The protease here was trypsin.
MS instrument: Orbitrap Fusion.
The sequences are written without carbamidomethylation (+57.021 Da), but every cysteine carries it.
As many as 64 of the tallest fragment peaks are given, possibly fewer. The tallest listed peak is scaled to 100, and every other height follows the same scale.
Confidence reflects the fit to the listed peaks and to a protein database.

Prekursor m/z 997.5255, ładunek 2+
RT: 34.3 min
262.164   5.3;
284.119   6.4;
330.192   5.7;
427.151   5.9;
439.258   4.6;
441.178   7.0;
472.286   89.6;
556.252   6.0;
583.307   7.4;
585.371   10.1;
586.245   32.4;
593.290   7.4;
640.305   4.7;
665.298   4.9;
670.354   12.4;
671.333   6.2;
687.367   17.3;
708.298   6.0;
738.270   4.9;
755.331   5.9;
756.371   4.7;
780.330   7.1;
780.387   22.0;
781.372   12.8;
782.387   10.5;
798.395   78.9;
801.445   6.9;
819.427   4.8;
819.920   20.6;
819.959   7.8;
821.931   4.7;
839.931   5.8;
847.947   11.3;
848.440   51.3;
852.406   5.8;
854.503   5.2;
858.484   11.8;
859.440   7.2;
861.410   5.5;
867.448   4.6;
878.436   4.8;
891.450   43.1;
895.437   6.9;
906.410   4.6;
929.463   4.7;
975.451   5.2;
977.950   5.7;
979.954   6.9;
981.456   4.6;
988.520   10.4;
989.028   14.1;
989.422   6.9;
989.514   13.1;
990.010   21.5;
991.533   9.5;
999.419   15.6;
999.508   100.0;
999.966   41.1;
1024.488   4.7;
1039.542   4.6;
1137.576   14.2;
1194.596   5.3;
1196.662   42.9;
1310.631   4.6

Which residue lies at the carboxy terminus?
Arginine, i.e. R.

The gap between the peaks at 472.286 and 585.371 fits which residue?
Subtraction gives 113.085, which matches the residue mass of leucine or isoleucine (L/I) (113.084).

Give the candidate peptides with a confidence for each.
LVSGPESQPEIGNTLPLSR
Confidence in the match: 99%
Other candidates: none

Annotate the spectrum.
y4 472.286
b6 583.307
y5 585.371
b8-H2O 780.387
b8-NH3 781.372
b8 798.395
y15 2+ 819.427
y17 2+ 891.450
parent-H2O 2+ 988.520
parent-H2O 2+ M+1 989.028
b10 1024.488
b11 1137.576
b12 1194.596
y11 1196.662

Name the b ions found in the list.
b6, b8, b10, b11 and b12.

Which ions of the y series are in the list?
y4, y5, y11, y15 and y17.